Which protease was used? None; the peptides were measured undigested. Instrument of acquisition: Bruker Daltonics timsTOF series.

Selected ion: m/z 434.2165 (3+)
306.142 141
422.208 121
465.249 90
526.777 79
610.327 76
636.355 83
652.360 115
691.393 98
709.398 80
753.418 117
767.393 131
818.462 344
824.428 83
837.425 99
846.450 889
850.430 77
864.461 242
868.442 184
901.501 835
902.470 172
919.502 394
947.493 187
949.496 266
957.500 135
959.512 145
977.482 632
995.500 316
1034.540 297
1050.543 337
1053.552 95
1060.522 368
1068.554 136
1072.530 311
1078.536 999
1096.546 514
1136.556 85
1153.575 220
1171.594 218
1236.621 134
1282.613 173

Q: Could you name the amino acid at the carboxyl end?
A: Tryptophan [W].

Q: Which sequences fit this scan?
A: EVDKRVHMTW
Posterior probability: 0.99
Alternative assignments: nothing close

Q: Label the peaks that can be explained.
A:
1078.54	b9-H2O
846.45	b7-H2O
977.48	b8-H2O
1096.55	b9
995.50	b8
1072.53	y8
864.46	b7
1153.58	y9-H2O
1171.59	y9
306.14	y2
1068.55	a9
957.50	y7
709.40	b6-H2O
610.33	b5-H2O

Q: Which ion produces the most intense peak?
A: m/z 1078.536, ion b9-H2O, the first 9 residues (EVDKRVHMT), charge 1+ after loss of water.

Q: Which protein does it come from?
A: 26S proteasome non-ATPase regulatory subunit 13 (PSMD13, Q9UNM6), residues 326 to 335.

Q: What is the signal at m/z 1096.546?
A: Ion b9 is the peak at m/z 1096.546: the first 9 residues (EVDKRVHMT), charge 1+.